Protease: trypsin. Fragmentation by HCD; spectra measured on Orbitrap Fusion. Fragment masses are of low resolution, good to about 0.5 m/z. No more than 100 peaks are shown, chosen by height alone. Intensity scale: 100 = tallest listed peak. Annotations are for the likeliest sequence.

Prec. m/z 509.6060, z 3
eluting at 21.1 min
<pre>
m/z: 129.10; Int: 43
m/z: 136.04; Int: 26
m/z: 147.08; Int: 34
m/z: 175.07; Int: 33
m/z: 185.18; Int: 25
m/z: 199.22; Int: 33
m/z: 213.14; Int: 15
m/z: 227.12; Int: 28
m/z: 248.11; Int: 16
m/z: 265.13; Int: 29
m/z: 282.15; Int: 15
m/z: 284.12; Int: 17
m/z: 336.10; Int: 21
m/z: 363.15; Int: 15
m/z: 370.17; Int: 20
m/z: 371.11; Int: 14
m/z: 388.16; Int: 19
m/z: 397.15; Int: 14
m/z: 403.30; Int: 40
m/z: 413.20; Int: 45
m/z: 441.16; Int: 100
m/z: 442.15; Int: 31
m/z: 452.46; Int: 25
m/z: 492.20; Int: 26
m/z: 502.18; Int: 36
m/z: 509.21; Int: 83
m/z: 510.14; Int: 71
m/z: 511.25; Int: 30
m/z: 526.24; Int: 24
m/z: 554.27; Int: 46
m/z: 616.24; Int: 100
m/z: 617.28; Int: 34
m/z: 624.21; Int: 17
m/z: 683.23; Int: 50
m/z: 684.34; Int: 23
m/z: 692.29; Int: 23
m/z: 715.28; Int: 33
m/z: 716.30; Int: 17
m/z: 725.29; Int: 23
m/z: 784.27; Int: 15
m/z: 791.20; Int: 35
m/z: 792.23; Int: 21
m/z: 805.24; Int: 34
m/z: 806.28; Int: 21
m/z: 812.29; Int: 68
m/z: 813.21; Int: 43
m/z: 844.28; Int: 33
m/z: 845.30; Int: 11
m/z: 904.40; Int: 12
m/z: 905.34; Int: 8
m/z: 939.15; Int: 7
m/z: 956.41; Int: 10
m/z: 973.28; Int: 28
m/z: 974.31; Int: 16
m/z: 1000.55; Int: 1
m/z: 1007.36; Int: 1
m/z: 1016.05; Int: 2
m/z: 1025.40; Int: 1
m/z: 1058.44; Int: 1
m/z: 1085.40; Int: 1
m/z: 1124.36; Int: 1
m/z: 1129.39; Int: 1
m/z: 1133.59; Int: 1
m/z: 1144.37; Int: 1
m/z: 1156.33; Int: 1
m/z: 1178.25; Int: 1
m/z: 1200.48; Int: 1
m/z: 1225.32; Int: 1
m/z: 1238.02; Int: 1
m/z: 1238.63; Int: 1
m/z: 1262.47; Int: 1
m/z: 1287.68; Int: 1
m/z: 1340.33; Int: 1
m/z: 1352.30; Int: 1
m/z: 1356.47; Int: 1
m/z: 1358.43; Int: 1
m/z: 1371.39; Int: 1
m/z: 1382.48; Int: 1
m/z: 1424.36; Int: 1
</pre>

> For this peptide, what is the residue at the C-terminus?
It is arginine (R).

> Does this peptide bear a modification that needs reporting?
No.

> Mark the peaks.
a1	129.10
y1	175.07
b3	370.17
y3	388.16
a4	413.20
b4	441.16
b4 13C	442.15
y4	502.18
a5	526.24
b5	554.27
y5	616.24
y5 13C	617.28
b6	683.23
b6 13C	684.34
y6	715.28
y6 13C	716.30
b7	812.29
b7 13C	813.21
y7	844.28
y7 13C	845.30
y8	973.28
y8 13C	974.31
b9	1025.40

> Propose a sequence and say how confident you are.
RVNAIEEVNNNVR (prob. 99%)

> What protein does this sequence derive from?
ADP-ribosylation factor-binding protein GGA1 isoform X1 (gga1.S, Q6GPV7), residues 210 to 222 (not unique: other genes encoding it, 1).

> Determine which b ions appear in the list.
b3, b4, b5, b6, b7 and b9.

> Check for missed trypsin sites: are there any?
n = 1; after R1.